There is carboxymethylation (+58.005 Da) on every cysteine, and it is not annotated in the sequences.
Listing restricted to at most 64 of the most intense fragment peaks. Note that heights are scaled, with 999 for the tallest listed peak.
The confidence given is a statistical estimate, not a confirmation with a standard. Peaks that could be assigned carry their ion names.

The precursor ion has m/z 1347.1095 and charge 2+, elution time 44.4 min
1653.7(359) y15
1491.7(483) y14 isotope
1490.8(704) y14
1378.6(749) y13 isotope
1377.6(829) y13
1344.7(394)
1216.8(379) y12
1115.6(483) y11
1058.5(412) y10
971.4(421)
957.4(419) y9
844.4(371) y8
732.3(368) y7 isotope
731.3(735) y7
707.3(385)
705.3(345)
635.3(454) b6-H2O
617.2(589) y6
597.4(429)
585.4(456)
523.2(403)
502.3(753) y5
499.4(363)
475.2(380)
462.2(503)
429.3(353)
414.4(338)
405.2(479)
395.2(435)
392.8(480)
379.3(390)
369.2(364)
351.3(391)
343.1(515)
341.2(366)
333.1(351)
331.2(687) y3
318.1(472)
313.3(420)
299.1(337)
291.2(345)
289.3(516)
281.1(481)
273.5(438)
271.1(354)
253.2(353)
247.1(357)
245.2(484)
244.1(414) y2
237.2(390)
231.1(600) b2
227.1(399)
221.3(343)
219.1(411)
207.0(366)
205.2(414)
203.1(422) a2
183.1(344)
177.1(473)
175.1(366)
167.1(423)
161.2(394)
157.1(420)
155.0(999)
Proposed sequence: MVFTSSADGGSYICTGTLLNN(+0.98)GNSPK - probable
Modifications: deamidation on N21; Calculated mass: 2692.1996 Da; Precursor error: +1.8 ppm; Matched intensity: 35%; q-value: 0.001; Precursor neutral mass: 2692.204 Da

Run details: The enzyme used for digestion was trypsin. Tandem mass spectra were obtained on Orbitrap Fusion Lumos by means of HCD fragmentation. Expect fragment mass errors of up to 0.5 m/z.